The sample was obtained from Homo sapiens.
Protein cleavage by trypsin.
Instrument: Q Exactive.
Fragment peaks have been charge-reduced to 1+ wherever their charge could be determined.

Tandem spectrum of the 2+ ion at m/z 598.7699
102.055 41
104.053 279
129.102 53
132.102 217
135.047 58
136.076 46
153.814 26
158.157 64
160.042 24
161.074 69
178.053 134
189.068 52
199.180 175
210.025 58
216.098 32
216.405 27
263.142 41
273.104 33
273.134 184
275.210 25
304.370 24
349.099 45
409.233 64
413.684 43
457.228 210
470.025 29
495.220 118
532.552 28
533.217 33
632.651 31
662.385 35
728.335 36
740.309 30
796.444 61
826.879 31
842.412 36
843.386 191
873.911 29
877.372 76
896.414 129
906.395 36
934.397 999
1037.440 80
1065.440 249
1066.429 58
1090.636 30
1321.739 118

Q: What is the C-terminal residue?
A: L/I (leucine or isoleucine).

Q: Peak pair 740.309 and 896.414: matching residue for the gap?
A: Gap: 156.105 | Match: arginine (R) | Residue mass: 156.101

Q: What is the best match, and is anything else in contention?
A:
1) NWRPYC[Carbamidomethyl]GML (prob. 0.95)

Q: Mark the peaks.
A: imm M 104.053, y1 132.102, imm Y 136.076, int(GM-CO) 161.074, int(GM) 189.068, y2 263.142, a2 273.134, int(C[Carbamidomethyl]GM) 349.099, b3 457.228, b8++ 533.217, y6 740.309, b6 877.372, y7 896.414, b7 934.397, a8 1037.440, b8 1065.440

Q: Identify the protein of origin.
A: Exosome complex exonuclease RRP44 (DIS3, Q9Y2L1), residues 352 to 360.

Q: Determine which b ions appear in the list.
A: b3, b6, b7 and b8.

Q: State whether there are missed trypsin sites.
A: None present.